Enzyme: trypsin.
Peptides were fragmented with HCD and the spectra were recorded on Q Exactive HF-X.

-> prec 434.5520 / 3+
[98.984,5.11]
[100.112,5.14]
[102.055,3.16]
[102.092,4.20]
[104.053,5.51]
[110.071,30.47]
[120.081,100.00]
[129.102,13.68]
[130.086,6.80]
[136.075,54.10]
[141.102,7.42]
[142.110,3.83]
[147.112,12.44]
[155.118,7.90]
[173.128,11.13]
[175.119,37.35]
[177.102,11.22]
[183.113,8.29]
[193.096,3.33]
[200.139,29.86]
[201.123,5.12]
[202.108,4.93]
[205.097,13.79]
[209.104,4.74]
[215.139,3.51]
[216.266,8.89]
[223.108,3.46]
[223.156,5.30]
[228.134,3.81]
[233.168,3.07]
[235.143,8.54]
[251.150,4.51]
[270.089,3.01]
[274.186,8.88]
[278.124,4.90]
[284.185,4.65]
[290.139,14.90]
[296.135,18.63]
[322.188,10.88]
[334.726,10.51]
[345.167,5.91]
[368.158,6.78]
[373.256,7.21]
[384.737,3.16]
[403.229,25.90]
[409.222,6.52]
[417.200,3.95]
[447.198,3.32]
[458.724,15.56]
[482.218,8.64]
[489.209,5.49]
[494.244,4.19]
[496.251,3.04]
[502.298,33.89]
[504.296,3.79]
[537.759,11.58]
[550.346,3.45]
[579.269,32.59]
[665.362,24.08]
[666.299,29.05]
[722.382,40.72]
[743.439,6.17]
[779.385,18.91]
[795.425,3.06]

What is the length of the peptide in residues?
Length: 11 residues.

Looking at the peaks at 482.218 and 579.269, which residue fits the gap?
The residue mass of proline (P) is 97.053, which matches the gap of 97.051.

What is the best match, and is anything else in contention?
NLSAHISPC(cam)FR
Conf.: 99%

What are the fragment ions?
110.071  imm(H)
120.081  imm(F)
173.128  LS-CO internal
175.119  y1
183.113  LS-H2O internal
200.139  a2
201.123  LS internal
209.104  AH internal
223.156  HI-CO internal
228.134  b2
251.150  HI internal
278.124  SAH-H2O internal
290.139  y4++
296.135  SAH internal
322.188  y2
409.222  LSAH internal
458.724  y7++
482.218  y3
494.244  y8++
537.759  y9++
579.269  y4
666.299  y5
779.385  y6